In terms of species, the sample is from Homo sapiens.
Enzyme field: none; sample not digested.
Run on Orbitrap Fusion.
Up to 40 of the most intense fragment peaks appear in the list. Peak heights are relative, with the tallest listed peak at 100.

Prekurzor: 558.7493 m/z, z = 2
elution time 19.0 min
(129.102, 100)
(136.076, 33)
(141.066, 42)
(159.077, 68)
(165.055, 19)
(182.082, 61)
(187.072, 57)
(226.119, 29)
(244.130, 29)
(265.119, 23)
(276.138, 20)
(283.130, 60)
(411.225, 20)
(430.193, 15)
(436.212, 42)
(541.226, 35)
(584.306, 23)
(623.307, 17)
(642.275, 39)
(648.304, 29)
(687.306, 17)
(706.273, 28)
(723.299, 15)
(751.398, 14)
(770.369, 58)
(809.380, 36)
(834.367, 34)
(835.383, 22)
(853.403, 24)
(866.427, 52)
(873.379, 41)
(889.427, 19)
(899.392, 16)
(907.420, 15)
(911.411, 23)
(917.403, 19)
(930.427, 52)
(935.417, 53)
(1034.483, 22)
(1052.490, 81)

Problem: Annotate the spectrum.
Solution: 182.082 (y1), 283.130 (y2), 411.225 (y3), 687.306 (y5), 930.427 (y7), 187.072 (b2), 430.193 (b4), 706.273 (b6), 834.367 (b7), 935.417 (b8), 265.119 (y2-H2O), 623.307 (y5-CH4SO), 751.398 (y6-CH4SO), 866.427 (y7-CH4SO), 541.226 (b5-H2O), 642.275 (b6-CH4SO), 770.369 (b7-CH4SO), 917.403 (b8-H2O), 159.077 (a2), 907.420 (a8), 244.130 (internal DK), 276.138 (internal M(ox)K), 136.076 (imm Y)

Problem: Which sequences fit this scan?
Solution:
* GEDKEM(ox)KTY | confident

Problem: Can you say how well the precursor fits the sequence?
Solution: Compared with the calculated m/z (558.7475), the error amounts to +3.2 ppm.

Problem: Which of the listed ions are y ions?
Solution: y1, y2, y3, y5 and y7.

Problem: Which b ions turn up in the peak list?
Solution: b2, b4, b6, b7 and b8.